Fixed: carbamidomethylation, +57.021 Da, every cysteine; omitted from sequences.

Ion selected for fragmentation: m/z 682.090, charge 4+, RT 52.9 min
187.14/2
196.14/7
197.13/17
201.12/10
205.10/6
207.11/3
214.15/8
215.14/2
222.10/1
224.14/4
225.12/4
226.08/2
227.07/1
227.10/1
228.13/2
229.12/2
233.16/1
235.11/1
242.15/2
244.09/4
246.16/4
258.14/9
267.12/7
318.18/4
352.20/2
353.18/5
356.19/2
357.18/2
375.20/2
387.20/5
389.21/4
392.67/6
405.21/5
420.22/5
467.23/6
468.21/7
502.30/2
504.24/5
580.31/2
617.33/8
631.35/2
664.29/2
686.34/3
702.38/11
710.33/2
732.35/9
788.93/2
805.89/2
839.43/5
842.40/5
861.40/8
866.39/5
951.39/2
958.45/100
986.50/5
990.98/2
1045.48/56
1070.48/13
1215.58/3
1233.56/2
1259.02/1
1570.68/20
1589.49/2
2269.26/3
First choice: QLQDLFDNDKNTHGLFHAELNQK
Probability: 90%
Mods: none | Cleavages seen: 8 of 22 | Measured neutral mass: 2724.331 Da | Order not fixed by the main ion series: Q1-L2, Q3-F6, D7-L15, N21-K23
Assignments: {"a2+": 214.15, "b2-H2O+": 224.14, "b2-NH3+": 225.12, "b2+": 242.15, "y2-NH3+": 258.14, "int GLF": 318.18, "b3-H2O+": 352.20, "b3-NH3+": 353.18, "int LNQ": 356.19, "int LQD": 357.18, "y3+": 389.21, "y7++": 420.22, "b4-H2O+": 467.23, "b4-NH3+": 468.21, "y4+": 502.30, "b5-H2O+": 580.31, "y5+": 631.35, "y6+": 702.38, "y7+": 839.43, "b7-H2O+": 842.40, "y8+": 986.50, "y17++": 990.98}

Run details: Sample origin: Schistosoma mansoni. Sample conditions: material: esophageal fragment; time: adult, 45 days after mouse infection. Proteins were proteolysed with trypsin.